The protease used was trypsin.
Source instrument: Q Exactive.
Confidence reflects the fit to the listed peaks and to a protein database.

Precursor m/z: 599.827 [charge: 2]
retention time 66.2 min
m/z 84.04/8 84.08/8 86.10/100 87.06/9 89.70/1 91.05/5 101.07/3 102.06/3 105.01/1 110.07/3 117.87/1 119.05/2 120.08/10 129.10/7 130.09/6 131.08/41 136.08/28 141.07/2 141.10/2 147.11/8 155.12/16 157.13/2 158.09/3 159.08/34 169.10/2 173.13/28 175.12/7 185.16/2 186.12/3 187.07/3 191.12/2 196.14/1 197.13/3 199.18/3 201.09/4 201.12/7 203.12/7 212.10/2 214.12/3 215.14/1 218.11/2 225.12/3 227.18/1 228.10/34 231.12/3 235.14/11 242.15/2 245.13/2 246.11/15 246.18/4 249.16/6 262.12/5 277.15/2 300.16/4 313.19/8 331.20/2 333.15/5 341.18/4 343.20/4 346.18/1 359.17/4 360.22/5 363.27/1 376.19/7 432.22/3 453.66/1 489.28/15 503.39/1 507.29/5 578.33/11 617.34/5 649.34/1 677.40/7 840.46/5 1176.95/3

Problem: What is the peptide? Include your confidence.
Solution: SASIYVAFNVK
Assignment confidence: 0.99

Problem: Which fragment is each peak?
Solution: 147.11 y1; 246.18 y2; 360.22 y3; 507.29 y4; 578.33 y5; 677.40 y6; 840.46 y7; 159.08 b2; 246.11 b3; 129.10 y1-H2O; 130.09 y1-NH3; 343.20 y3-NH3; 141.07 b2-H2O; 228.10 b3-H2O; 341.18 b4-H2O; 131.08 a2; 218.11 a3; 173.13 int(SI-CO); 186.12 int(NV-CO); 201.12 int(SI); 214.12 int(NV); 249.16 int(IY-CO); 262.12 int(FN); 277.15 int(IY); 333.15 int(AFN); 432.22 int(VAFN); 84.08 immonium K-NH3; 86.10 immonium L/I; 87.06 immonium N; 120.08 immonium F; 136.08 immonium Y

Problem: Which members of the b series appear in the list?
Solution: b2 and b3.